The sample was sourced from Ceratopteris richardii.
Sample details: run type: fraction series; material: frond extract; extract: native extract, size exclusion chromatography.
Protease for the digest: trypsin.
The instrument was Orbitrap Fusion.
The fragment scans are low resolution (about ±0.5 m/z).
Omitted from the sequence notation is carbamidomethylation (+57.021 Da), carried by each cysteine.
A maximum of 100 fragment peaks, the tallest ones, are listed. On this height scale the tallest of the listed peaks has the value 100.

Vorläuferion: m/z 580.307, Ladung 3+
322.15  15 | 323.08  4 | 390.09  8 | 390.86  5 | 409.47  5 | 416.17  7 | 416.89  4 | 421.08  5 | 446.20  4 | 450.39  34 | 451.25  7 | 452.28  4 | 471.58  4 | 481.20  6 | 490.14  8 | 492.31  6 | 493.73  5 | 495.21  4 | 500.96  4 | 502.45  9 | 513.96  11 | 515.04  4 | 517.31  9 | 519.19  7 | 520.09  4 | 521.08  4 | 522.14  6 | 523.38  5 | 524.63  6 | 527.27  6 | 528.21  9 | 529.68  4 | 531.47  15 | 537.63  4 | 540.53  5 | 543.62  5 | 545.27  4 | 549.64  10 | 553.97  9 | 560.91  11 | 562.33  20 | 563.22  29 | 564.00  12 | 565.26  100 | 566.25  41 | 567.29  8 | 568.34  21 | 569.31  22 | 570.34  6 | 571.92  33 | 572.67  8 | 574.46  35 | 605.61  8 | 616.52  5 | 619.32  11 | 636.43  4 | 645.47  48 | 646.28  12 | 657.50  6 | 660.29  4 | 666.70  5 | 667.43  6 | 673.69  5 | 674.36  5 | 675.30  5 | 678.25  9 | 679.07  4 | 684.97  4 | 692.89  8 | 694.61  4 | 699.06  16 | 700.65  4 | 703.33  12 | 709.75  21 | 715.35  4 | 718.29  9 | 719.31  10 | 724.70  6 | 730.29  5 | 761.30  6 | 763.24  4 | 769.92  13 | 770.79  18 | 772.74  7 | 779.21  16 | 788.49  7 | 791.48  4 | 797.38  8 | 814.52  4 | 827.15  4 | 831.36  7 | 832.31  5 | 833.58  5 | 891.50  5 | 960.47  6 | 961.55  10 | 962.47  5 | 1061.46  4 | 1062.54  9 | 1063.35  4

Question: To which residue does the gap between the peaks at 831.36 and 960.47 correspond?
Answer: A gap of 129.11 fits glutamate (E), residue mass 129.04.

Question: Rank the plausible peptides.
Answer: KDFVEVLETLDGAFR
Probability correct: 99%
Lower-ranked matches: none

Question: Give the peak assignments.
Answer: 565.26 is y5+, 645.47 is b11++, 566.25 is y5+ 13C, 574.46 is parent-H2O+++, 450.39 is y4+, 709.75 is b13++, 322.15 is y2+, 531.47 is b9++, 619.32 is b5+, 560.91 is y10++, 678.25 is y6+, 718.29 is b6+, 451.25 is y4+ 13C, 831.36 is b7+, 960.47 is b8+, 660.29 is y6-H2O+, 679.07 is y6+ 13C, 1061.46 is b9+

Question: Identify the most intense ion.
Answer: The peak at m/z 565.26 comes from y5+, that is, the last 5 residues (DGAFR), charge 1+.

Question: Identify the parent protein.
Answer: glutathione transferase (KP509_20G007200, A0A8T2SEV1), residues 130 to 144.